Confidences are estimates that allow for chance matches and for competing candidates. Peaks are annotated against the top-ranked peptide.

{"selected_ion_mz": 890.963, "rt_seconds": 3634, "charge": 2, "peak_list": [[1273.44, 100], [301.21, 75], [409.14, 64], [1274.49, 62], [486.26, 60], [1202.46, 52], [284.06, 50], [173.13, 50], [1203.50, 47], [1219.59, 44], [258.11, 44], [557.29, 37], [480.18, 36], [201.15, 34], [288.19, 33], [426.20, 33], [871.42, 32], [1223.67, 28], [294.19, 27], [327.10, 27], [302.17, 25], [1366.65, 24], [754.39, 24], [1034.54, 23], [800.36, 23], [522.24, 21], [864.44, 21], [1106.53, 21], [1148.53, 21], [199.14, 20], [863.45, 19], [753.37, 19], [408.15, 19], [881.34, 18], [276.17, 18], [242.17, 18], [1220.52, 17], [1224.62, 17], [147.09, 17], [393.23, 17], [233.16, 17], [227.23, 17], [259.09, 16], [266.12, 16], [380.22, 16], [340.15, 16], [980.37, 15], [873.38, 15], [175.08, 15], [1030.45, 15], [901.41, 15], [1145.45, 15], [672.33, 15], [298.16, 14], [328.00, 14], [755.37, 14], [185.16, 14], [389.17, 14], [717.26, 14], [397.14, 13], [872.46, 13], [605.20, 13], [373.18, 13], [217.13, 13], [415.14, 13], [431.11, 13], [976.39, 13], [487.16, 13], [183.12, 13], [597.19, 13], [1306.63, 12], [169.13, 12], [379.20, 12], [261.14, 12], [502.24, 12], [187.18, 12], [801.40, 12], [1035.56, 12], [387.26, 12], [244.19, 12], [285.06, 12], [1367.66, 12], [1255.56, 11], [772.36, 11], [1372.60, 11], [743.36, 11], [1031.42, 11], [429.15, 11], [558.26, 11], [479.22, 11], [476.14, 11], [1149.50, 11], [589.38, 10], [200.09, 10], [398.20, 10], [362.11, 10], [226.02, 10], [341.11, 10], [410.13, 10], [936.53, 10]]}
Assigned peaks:
486.26 → y4
284.06 → b3-H2O
173.13 → a2
1219.59 → y12
258.11 → y2-H2O
557.29 → y5
201.15 → b2
871.42 → y9
302.17 → b3
1366.65 → y13
1034.54 → y10
800.36 → y8
1148.53 → y11
276.17 → y2
1220.52 → y12 13C
147.09 → y1
672.33 → y6
389.17 → y3
397.14 → b4-H2O
872.46 → y9 13C
415.14 → b4
487.16 → y4 13C
183.12 → b2-H2O
801.40 → y8 13C
1035.56 → y10 13C
387.26 → a4
1367.66 → y13 13C
743.36 → y7
558.26 → y5 13C
1149.50 → y11 13C
Proposed sequence: LSTLFANYAGADAPIEK
P(correct): 99%
Modifications: none; Elemental formula: C81H125N19O26; Monoisotopic mass: 1779.9043 Da; Bond coverage: 15 of 16; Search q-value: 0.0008; Protein: Myosin-7 (MYH7, P12883); Organism: Homo sapiens; Neutral mass: 1779.911 Da; Specificity: one end was not made by the enzyme

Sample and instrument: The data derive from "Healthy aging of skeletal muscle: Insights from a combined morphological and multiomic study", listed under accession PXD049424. Biological source: Homo sapiens. The sample: material: skeletal muscle biopsy; clinical group: healthy (no neuromuscular disorder); extract: whole tissue protein lysate, tryptic digest. Digestion of the proteins employed trypsin. The peptide ions were fragmented by HCD; the mass spectrometer was Orbitrap Fusion Lumos. Fragment tolerance: 0.5 m/z.